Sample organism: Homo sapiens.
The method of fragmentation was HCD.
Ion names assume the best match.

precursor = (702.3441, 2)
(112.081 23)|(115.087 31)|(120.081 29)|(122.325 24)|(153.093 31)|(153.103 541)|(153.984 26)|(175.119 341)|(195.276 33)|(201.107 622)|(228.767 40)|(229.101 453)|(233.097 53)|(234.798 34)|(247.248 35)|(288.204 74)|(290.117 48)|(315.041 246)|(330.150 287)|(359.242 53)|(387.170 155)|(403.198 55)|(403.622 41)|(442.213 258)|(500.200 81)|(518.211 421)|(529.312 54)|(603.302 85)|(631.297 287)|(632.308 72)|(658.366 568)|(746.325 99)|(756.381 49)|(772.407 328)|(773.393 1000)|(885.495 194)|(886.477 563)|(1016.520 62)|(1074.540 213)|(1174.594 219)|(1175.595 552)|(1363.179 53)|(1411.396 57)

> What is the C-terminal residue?
R, that is, arginine.

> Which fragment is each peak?
175.119 (y1 +R) | 288.204 (y2 +I) | 359.242 (y3 +A) | 658.366 (y6 +GNQ) | 773.393 (y7 +N(+0.98)) | 886.477 (y8 +I) | 1074.540 (y10 +GM) | 1175.595 (y11 +T) | 229.101 (b2 +PM) | 330.150 (b3 +T) | 387.170 (b4 +G) | 518.211 (b5 +M) | 631.297 (b6 +I) | 746.325 (b7 +N(+0.98)) | 500.200 (b5-H2O) | 201.107 (a2) | 603.302 (a6) | 233.097 (MT internal) | 290.117 (MTG internal)

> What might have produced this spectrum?
1. PMTGMIN(+0.98)GNQAIR [0.99]

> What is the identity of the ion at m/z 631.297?
m/z 631.297 is due to b6, that is, the first 6 residues (PMTGMI), charge 1+.

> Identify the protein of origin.
Bcl-2-like protein 15 (BCL2L15, Q5TBC7), residues 137 to 149.

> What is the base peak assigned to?
m/z 773.393, ion y7, the last 7 residues (NGNQAIR), charge 1+.